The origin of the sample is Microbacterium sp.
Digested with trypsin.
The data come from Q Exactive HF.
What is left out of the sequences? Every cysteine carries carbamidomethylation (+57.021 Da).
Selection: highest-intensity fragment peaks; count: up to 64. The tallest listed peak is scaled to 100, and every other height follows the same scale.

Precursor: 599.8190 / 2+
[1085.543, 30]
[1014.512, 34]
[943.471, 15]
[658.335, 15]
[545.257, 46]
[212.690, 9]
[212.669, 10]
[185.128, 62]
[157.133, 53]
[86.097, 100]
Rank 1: IAAGDLLGPDEK (90%)
PTMs: none; Formula: C52H87N13O19; Theoretical neutral mass: 1197.6241 Da; Explained intensity: 95%; Bonds covered: 5 of 11; Observed mass: 1197.623 Da; Order taken from the database: G4-L6, G8-K12
Ion assignments:
* 545.257 = y5
* 658.335 = y6
* 943.471 = y9
* 1014.512 = y10
* 1085.543 = y11
* 185.128 = b2
* 157.133 = a2
* 86.097 = imm L/I